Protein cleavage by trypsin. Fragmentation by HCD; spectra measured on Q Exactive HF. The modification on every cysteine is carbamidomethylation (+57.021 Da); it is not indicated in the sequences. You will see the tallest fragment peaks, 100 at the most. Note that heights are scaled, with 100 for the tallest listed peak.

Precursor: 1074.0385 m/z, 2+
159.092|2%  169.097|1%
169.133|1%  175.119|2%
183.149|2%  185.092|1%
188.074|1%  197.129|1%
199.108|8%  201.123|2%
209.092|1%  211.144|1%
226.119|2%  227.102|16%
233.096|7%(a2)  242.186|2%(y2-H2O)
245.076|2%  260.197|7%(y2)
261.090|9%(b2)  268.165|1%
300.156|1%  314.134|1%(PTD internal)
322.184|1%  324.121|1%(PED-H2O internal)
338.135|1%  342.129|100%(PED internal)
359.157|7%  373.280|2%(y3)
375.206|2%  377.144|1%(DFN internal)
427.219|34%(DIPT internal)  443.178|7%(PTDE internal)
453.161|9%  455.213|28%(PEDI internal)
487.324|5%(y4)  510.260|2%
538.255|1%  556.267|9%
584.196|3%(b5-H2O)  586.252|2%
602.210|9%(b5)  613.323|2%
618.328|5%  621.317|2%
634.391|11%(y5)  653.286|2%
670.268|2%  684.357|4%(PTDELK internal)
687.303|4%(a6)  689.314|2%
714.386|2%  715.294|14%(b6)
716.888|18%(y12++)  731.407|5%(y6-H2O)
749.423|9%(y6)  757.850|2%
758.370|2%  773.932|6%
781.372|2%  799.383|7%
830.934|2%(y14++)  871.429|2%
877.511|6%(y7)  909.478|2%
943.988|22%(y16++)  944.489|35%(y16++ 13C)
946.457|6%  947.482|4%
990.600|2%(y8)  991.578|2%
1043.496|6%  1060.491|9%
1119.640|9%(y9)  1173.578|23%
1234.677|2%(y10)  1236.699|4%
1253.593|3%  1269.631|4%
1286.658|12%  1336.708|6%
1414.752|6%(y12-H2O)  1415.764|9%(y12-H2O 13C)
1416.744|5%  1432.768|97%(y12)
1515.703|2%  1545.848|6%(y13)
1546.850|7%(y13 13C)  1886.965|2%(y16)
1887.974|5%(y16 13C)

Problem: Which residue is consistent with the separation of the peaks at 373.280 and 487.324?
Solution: Spacing 114.044 -> asparagine (N), residue mass 114.043.

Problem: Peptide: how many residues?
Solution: Length: 18 residues.

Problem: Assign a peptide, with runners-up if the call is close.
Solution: MEPEDIPTDELKDFNIIK
Confidence: 99%

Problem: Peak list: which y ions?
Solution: y2, y3, y4, y5, y6, y7, y8, y9, y10, y12, y13, y14 and y16.